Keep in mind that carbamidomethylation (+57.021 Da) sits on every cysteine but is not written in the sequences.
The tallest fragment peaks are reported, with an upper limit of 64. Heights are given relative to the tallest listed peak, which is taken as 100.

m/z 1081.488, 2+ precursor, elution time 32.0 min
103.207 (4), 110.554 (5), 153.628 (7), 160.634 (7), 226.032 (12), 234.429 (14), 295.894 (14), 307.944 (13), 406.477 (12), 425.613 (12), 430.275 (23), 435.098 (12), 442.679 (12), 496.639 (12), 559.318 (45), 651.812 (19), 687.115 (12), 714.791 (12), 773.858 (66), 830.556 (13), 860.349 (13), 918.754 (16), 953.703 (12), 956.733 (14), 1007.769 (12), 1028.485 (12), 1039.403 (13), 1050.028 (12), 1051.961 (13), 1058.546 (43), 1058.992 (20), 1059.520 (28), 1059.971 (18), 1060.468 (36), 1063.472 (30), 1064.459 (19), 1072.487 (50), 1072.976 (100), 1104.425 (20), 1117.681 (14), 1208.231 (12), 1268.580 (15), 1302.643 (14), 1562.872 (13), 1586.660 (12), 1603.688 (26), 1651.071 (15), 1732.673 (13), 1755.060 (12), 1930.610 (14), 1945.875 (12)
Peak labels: {"y4": 430.275, "y5": 559.318, "y11++": 651.812, "y13++": 773.858, "b8": 860.349, "y9": 1058.546, "precursor-H2O++": 1072.487, "precursor-NH3++": 1072.976, "b10": 1104.425, "y11": 1302.643, "b15": 1732.673}
Candidate: ANAMLDEDEDERVDEAALR (90%)
Formula: C86H140N26O37S | Theoretical neutral mass: 2160.9593 Da | Cleavages seen: 5 of 18 | Neutral mass: 2160.961 Da | Order not fixed by the main ion series: A1-D6, E7-D8, E9-D10, E11-D14, A16-R19

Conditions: Sample conditions: run type: standard. The fragmentation method was HCD. Origin: chemical peptide synthesis.